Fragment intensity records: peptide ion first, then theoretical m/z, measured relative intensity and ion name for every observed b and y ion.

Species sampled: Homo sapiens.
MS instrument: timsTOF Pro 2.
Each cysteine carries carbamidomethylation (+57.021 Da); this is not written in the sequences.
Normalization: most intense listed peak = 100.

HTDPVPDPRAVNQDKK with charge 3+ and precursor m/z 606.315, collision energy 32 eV
- 354.141: 70 b3
- 528.301: 66 y9^2+
- 550.262: 100 b5
- 762.342: 76 b7
- 771.868: 99 b14^2+
- 789.915: 95 y14^2+
- 802.442: 88 y7

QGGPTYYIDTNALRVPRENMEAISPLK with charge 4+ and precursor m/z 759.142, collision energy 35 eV
- 260.197: 53 y2
- 357.250: 82 y3
- 444.282: 45 y4
- 628.403: 57 y6
- 757.445: 100 y7
- 767.336: 98 b7
- 969.533: 57 y17^2+
- 995.447: 31 b9
- 1387.682: 33 b25^2+

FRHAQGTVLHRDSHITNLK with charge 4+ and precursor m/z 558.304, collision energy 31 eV
- 221.121: 53 b3^2+
- 260.197: 88 y2
- 304.177: 18 b2
- 320.669: 52 b5^2+
- 363.219: 30 y6^2+
- 399.704: 64 b7^2+
- 406.735: 49 y7^2+
- 441.236: 28 b3
- 449.238: 42 b8^2+
- 475.287: 46 y4
- 512.273: 43 b4
- 588.372: 33 y5
- 610.828: 61 y10^2+
- 667.370: 56 y11^2+
- 697.353: 4 b6
- 709.874: 10 b12^2+
- 716.905: 64 y12^2+
- 725.430: 43 y6
- 753.390: 100 b13^2+
- 795.939: 21 y14^2+
- 798.401: 12 b7
- 812.462: 33 y7
- 821.919: 30 b14^2+
- 859.968: 57 y15^2+
- 878.461: 47 b15^2+
- 927.489: 46 y8
- 986.006: 36 b17^2+
- 1010.553: 8 b9

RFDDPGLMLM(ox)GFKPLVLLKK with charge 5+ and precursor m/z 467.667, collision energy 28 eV
- 275.208: 100 y2
- 419.204: 13 b3
- 466.718: 6 b8^2+
- 501.376: 75 y4
- 534.231: 64 b4
- 571.887: 6 y10^2+
- 600.444: 28 y5
- 645.404: 79 y11^2+
- 688.305: 52 b6
- 801.389: 32 b7
- 810.581: 42 y7
- 1396.639: 6 b12

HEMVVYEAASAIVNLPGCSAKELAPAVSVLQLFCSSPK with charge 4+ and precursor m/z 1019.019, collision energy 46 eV
- 267.109: 57 b2
- 331.198: 53 y3
- 398.149: 55 b3
- 480.218: 100 b8^2+
- 559.253: 65 b10^2+
- 578.260: 51 y5
- 594.771: 57 b11^2+
- 596.286: 72 b5
- 633.332: 52 y11^2+
- 651.313: 66 b12^2+
- 700.848: 39 b13^2+
- 725.329: 53 y6
- 759.349: 61 b6
- 766.911: 65 y14^2+
- 802.429: 47 y15^2+
- 814.411: 59 b15^2+
- 838.413: 64 y7
- 888.392: 94 b7
- 959.429: 30 b8
- 966.471: 98 y8
- 1023.059: 45 y19^2+
- 1030.466: 63 b9
- 1079.555: 65 y9
- 1178.624: 26 y10
- 1179.067: 67 b22^2+
- 1188.535: 40 b11
- 1223.627: 62 y23^2+
- 1235.609: 37 b23^2+
- 1265.656: 15 y11
- 1271.127: 49 b24^2+
- 1337.191: 91 y25^2+
- 1355.172: 32 b26^2+
- 1364.724: 17 y12
- 1400.688: 43 b13
- 1497.757: 64 b29^2+
- 1627.815: 25 b15

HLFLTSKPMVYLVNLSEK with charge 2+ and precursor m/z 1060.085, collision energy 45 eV
- 276.155: 54 y2
- 363.187: 90 y3
- 476.271: 72 y4
- 511.303: 50 b4
- 699.382: 100 b6
- 827.477: 62 b7
- 1154.639: 37 b10
- 1292.692: 46 y11

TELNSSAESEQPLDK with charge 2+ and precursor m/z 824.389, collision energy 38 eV
- 344.182: 76 b3
- 375.224: 39 y3
- 458.225: 50 b4
- 472.277: 96 y4
- 545.257: 35 b5
- 600.335: 51 y5
- 632.289: 73 b6
- 703.326: 83 b7
- 729.378: 22 y6
- 816.410: 100 y7
- 832.368: 32 b8
- 919.400: 26 b9
- 945.452: 28 y8
- 1016.490: 49 y9
- 1048.443: 73 b10
- 1103.521: 98 y10
- 1176.501: 12 b11
- 1190.554: 66 y11
- 1273.554: 53 b12
- 1304.596: 22 y12
- 1417.681: 34 y13

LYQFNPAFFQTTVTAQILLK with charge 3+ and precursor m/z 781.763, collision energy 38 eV
- 260.197: 23 y2
- 373.281: 63 y3
- 405.213: 100 b3
- 486.365: 37 y4
- 552.282: 60 b4
- 608.369: 22 y11^2+
- 614.424: 14 y5
- 666.325: 99 b5
- 681.903: 33 y12^2+
- 685.461: 69 y6
- 763.377: 24 b6
- 786.508: 100 y7
- 834.414: 37 b7
- 839.482: 60 y15^2+
- 885.577: 58 y8
- 896.504: 7 y16^2+
- 981.483: 37 b8
- 986.624: 26 y9
- 1034.067: 22 y18^2+
- 1087.672: 55 y10
- 1128.551: 18 b9
- 1215.731: 25 y11
- 1256.610: 16 b10
- 1362.799: 14 y12
- 1509.868: 16 y13

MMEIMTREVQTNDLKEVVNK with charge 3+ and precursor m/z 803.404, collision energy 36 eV
- 261.156: 70 y2
- 263.088: 60 b2
- 360.224: 32 y3
- 392.131: 35 b3
- 415.261: 64 y7^2+
- 459.293: 53 y4
- 505.215: 66 b4
- 511.727: 41 b8^2+
- 529.796: 72 y9^2+
- 580.320: 39 y10^2+
- 588.335: 30 y5
- 625.291: 39 b10^2+
- 636.255: 26 b5
- 644.349: 27 y11^2+
- 716.430: 86 y6
- 737.303: 4 b6
- 758.404: 69 y13^2+
- 790.349: 66 b13^2+
- 829.514: 66 y7
- 836.455: 40 y14^2+
- 886.979: 53 y15^2+
- 893.404: 11 b7
- 910.939: 45 b15^2+
- 944.541: 15 y8
- 952.499: 56 y16^2+
- 975.460: 50 b16^2+
- 1009.041: 100 y17^2+
- 1022.447: 21 b8
- 1024.994: 32 b17^2+
- 1058.584: 34 y9
- 1073.562: 86 y18^2+
- 1074.529: 19 b18^2+
- 1121.515: 15 b9
- 1131.550: 38 b19^2+
- 1139.083: 53 y19^2+
- 1159.632: 36 y10
- 1249.574: 14 b10
- 1287.690: 33 y11
- 1386.759: 20 y12
- 1464.664: 22 b12
- 1579.691: 32 b13

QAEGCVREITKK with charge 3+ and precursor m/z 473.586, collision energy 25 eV
- 386.167: 38 b4
- 437.279: 51 y7^2+
- 489.340: 41 y4
- 517.295: 34 y8^2+
- 545.805: 45 y9^2+
- 610.327: 100 y10^2+
- 618.382: 20 y5
- 636.822: 52 b11^2+
- 645.845: 35 y11^2+

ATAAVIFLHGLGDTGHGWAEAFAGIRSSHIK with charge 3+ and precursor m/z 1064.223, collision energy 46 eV
- 414.235: 87 b5
- 527.319: 51 b6
- 674.387: 100 b7
- 727.421: 54 y6
- 787.471: 70 b8
- 897.526: 37 y8
- 912.469: 68 y17^2+
- 924.530: 34 b9
- 1049.017: 56 y20^2+
- 1094.636: 98 b11
- 1232.624: 90 b25^2+
- 1266.684: 57 b13
- 1386.749: 41 y13

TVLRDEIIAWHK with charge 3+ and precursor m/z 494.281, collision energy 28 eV
- 284.172: 44 y2
- 448.753: 12 y7^2+
- 470.251: 38 y3
- 541.288: 76 y4
- 584.317: 86 y9^2+
- 640.859: 48 y10^2+
- 654.372: 86 y5
- 690.393: 52 y11^2+
- 714.378: 100 b6
- 827.462: 63 b7
- 940.546: 67 b8
- 1011.583: 6 b9